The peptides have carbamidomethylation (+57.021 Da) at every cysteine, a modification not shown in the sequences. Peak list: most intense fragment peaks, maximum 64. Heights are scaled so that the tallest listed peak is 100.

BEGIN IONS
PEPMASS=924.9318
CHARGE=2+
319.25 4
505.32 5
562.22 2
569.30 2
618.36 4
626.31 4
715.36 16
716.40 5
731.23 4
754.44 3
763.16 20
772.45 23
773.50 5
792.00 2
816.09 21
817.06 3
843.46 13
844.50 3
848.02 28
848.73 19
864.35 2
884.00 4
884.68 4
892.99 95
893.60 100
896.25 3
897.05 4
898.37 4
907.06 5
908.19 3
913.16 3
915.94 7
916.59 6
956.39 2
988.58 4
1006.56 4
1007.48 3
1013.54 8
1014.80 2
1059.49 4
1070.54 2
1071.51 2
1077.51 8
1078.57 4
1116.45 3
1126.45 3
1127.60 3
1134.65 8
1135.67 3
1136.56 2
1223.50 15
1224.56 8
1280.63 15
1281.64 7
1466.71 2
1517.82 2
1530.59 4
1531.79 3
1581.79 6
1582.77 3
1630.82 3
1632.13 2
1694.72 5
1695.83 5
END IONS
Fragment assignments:
mz,ion
319.25,y3
505.32,y5
569.30,b6
618.36,y6
626.31,b7
715.36,y7
716.40,y7 M+1
763.16,y16++
772.45,y8
773.50,y8 M+1
843.46,y9
844.50,y9 M+1
848.02,y18++
893.60,b10
915.94,precursor-H2O++
988.58,b11-H2O
1006.56,b11
1007.48,b11 M+1
1013.54,y11
1059.49,b12-H2O
1077.51,b12
1078.57,b12 M+1
1134.65,b13
1135.67,b13 M+1
1223.50,y13
1224.56,y13 M+1
1280.63,y14
1281.64,y14 M+1
1530.59,b17
1531.79,b17 M+1
1581.79,y17
1582.77,y17 M+1
Peptide call: GPP[+15.9949]GPM[+15.9949]GPP[+15.9949]GLAGPP[+15.9949]GESGR
Estimated confidence: 0.55
Other possibilities: GPP[+15.9949]GP[+15.9949]MGPP[+15.9949]GLAGPP[+15.9949]GESGR 0.15; GPP[+15.9949]GPM[+15.9949]GP[+15.9949]PGLAGPP[+15.9949]GESGR 0.10; GPP[+15.9949]GPM[+15.9949]GPP[+15.9949]GLAGP[+15.9949]PGESGR 0.05
Protein: Collagen alpha-1(I) chain (COL1A1, P02452)
Protein positions: 995-1014
Precursor neutral mass: 1847.849 Da

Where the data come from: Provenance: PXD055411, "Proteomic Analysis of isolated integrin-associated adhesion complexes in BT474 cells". This one is from Homo sapiens. These spectra were measured on LTQ FT. The fragment scans are low resolution (about ±0.5 m/z).